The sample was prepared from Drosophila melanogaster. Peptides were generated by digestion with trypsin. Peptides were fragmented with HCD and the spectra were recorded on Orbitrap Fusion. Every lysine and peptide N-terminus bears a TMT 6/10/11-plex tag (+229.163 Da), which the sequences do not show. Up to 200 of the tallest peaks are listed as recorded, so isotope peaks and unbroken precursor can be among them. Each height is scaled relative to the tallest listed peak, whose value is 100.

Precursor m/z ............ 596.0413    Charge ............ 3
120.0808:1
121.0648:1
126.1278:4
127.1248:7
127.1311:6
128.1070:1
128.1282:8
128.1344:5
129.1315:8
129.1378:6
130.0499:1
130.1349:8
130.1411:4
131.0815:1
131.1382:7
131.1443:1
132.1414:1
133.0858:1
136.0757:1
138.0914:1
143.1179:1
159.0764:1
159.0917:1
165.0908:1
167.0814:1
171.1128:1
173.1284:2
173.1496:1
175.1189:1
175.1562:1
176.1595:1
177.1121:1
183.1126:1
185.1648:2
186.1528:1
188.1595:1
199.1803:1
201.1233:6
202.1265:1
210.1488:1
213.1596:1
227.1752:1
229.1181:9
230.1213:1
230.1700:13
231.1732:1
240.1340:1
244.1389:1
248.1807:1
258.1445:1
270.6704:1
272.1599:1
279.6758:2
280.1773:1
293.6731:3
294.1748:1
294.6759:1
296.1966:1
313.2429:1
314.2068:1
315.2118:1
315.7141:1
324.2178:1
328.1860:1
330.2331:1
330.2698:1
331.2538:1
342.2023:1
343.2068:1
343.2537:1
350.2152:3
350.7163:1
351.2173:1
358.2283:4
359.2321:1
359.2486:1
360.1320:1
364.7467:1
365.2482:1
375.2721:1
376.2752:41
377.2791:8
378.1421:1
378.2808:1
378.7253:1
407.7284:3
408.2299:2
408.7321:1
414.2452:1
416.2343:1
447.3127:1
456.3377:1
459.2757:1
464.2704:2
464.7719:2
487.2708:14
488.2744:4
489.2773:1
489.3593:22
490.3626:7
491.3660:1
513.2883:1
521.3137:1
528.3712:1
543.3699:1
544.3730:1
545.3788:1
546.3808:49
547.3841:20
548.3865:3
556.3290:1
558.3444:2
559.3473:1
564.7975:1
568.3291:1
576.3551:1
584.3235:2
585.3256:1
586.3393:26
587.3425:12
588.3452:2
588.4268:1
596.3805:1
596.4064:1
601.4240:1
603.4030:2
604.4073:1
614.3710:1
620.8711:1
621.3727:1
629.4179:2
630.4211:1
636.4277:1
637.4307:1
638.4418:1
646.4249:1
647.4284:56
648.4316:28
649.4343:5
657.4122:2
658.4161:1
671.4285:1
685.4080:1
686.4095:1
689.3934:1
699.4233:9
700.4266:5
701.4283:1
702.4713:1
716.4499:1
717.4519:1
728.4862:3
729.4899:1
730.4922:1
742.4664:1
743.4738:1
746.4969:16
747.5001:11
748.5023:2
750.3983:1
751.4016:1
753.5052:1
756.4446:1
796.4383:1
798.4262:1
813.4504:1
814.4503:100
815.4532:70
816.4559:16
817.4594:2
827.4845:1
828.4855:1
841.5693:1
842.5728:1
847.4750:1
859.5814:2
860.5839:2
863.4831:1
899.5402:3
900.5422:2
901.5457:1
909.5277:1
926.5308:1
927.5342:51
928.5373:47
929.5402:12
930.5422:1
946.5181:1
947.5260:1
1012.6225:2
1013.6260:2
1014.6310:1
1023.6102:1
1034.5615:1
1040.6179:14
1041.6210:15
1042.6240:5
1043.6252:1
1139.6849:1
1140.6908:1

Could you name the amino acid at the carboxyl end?
K = lysine.

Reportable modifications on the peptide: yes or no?
No, nothing to report.

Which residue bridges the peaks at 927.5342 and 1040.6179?
The peaks are 113.0837 apart, matching leucine or isoleucine (L/I) with residue mass 113.0841.

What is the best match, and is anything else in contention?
{"QEVLDLLVTGLK": "secure"}

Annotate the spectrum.
376.28: y1 +K, 489.36: y2 +L, 546.38: y3 +G, 647.43: y4 +T, 324.22: y4 2+, 746.50: y5 +V, 859.58: y6 +L, 358.23: b1 +Q, 487.27: b2 +E, 586.34: b3 +V, 699.42: b4 +L, 814.45: b5 +D, 927.53: b6 +L, 1040.62: b7 +L, 1139.68: b8 +V, 359.25: y1-NH3, 528.37: y3-H2O, 629.42: y4-H2O, 728.49: y5-H2O, 364.75: y5-H2O 2+, 841.57: y6-H2O, 568.33: b3-H2O, 796.44: b5-H2O, 909.53: b6-H2O, 330.23: a1, 459.28: a2, 558.34: a3, 671.43: a4, 899.54: a6, 1012.62: a7, 131.08: int. TG-CO, 143.12: int. GL-CO, 159.08: int. TG, 171.11: int. GL, 173.13: int. VT-CO, 183.11: int. VT-H2O, 185.16: int. VL-CO, 199.18: int. LL-CO, 201.12: int. VT, 213.16: int. VL, 227.18: int. LL, 229.12: int. EV, 240.13: int. VTG-H2O, 258.14: int. VTG, 272.16: int. TGL, 296.20: int. LVT-H2O, 314.21: int. LVT, 328.19: int. VLD, 342.20: int. EVL, 230.17: intact tag, 126.13: tag reporter, 127.12: tag reporter, 127.13: tag reporter, 128.13: tag reporter, 128.13: tag reporter, 129.13: tag reporter, 129.14: tag reporter, 130.13: tag reporter, 130.14: tag reporter, 131.14: tag reporter, 131.14: tag reporter, 132.14: tag reporter 13C, 202.13: int. VT 13C, 230.12: int. EV 13C, 231.17: intact tag 13C, 359.23: b1 13C, 377.28: y1 13C, 378.28: y1 13C2, 488.27: b2 13C, 489.28: b2 13C2, 490.36: y2 13C, 491.37: y2 13C2, 547.38: y3 13C, 548.39: y3 13C2, 559.35: a3 13C, 587.34: b3 13C, 588.35: b3 13C2, 630.42: y4-H2O 13C, 648.43: y4 13C, 649.43: y4 13C2, 700.43: b4 13C, 701.43: b4 13C2, 729.49: y5-H2O 13C, 730.49: y5-H2O 13C2, 747.50: y5 13C, 748.50: y5 13C2, 815.45: b5 13C, 816.46: b5 13C2, 817.46: b5 13C3, 842.57: y6-H2O 13C, 860.58: y6 13C, 900.54: a6 13C, 901.55: a6 13C2, 928.54: b6 13C, 929.54: b6 13C2, 930.54: b6 13C3, 1013.63: a7 13C, 1014.63: a7 13C2, 1041.62: b7 13C, 1042.62: b7 13C2, 1043.63: b7 13C3

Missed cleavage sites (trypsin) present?
None were missed.

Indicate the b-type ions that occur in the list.
b1, b2, b3, b4, b5, b6, b7 and b8.